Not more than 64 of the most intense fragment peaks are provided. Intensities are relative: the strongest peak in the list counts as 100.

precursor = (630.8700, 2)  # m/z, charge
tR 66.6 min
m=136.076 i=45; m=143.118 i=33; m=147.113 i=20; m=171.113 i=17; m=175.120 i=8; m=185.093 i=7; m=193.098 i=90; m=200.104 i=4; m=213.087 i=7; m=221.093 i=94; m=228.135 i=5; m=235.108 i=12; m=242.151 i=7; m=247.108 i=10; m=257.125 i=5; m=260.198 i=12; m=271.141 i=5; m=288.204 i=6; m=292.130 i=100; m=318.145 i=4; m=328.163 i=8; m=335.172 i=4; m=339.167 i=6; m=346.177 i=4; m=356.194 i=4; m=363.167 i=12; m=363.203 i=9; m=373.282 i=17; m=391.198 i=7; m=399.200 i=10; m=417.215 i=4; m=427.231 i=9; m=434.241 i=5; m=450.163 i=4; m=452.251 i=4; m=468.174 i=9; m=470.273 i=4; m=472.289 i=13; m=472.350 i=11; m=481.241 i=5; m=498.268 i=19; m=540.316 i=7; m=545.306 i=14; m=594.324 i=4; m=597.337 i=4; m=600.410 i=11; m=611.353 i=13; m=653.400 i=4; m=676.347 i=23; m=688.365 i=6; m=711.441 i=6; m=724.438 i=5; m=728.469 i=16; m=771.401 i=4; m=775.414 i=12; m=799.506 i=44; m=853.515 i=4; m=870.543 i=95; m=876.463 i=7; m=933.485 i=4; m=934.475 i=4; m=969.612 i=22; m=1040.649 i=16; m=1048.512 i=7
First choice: GYAVAAQQVLLK
Reliability: very strong, 99%
Modified residues: none
Monoisotopic mass: 1259.7238 Da
Precursor mass error: +1.3 ppm
Source protein: Importin-7 (ipo7, Q6NYN3)
Protein positions: 295-306
Protein's organism: Danio rerio
Observed mass: 1259.725 Da
Labelled peaks:
136.076,imm Y
143.118,AV-CO internal
147.113,y1
171.113,AV internal
193.098,a2
200.104,AQ internal
221.093,b2
228.135,QV internal
235.108,YA internal
242.151,AVA internal
257.125,QQ internal
260.198,y2
271.141,AAQ internal
292.130,b3
328.163,AQQ internal
356.194,QQV internal
363.203,a4
373.282,y3
391.198,b4
399.200,AAQQ internal
427.231,AQQV internal
472.350,y4
600.410,y5
711.441,y6-NH3
728.469,y6
799.506,y7
853.515,y8-NH3
870.543,y8
969.612,y9
1040.649,y10

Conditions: Sample organism: Danio rerio. Cleavage enzyme: trypsin. Fragmentation mode: HCD.